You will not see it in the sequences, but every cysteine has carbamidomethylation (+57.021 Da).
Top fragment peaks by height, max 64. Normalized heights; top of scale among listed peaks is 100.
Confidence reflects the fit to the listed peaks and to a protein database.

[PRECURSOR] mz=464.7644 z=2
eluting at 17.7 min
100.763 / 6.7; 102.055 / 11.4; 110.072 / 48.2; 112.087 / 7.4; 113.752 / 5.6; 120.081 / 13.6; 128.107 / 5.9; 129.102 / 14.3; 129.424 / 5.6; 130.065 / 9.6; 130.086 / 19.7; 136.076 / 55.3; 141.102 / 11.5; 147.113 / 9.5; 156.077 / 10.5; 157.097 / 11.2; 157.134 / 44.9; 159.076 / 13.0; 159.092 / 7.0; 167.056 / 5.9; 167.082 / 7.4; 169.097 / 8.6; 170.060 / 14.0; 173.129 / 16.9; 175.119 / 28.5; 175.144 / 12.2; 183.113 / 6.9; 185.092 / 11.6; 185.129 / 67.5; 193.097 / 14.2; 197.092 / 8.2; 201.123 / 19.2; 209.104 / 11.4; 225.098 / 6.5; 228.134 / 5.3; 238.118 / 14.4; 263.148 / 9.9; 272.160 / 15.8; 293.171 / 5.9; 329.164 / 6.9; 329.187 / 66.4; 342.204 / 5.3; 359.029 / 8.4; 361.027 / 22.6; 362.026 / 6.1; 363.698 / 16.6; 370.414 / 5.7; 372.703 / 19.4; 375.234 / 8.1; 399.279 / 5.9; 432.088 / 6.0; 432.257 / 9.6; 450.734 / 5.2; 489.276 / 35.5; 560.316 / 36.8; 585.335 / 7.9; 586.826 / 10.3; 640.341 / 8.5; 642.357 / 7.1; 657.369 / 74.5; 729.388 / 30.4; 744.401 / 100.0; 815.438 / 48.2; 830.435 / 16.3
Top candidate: IASPANTVR (firm)
Mods: none | Monoisotopic mass: 927.5138 Da | Backbone bonds with an ion: 7 of 8 | From protein: UPF0182 protein Rv3193c (Rv3193c, P9WFL3) | Position in protein: 444-452 | Measured neutral mass: 927.514 Da | Peptide ends: one end was not made by the enzyme
What each peak is:
mz,ion
175.119,y(1)+ +R
375.234,y(3)+ +TV
489.276,y(4)+ +N
560.316,y(5)+ +A
657.369,y(6)+ +P
329.187,y(6)++
744.401,y(7)+ +S
372.703,y(7)++
815.438,y(8)+ +A
185.129,b(2)+ +IA
272.160,b(3)+ +S
640.341,y(6)-NH3+
363.698,y(7)-H2O++
157.134,a(2)+
141.102,int PA-CO
157.097,int SP-CO
159.076,int AS
167.082,int SP-H2O
169.097,int PA
173.129,int TV-CO
183.113,int TV-H2O
185.092,int SP
201.123,int TV
112.087,imm. R-NH3

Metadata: The study's record names Homo sapiens and Mycobacterium tuberculosis H37Rv. EBC lyophilised; 35 µg protein in 5% SDS, TCEP/chloroacetamide, S-Trap trypsin digestion; nanoLC C18 50 cm, 60 min gradient, Q Exactive HF-X DDA top12 HCD; Mascot search against human and M. tuberculosis H37Rv. Sample details: material: exhaled breath condensate; extract: total protein, trypsin digest. Protease: trypsin. Recorded on Q Exactive HF-X.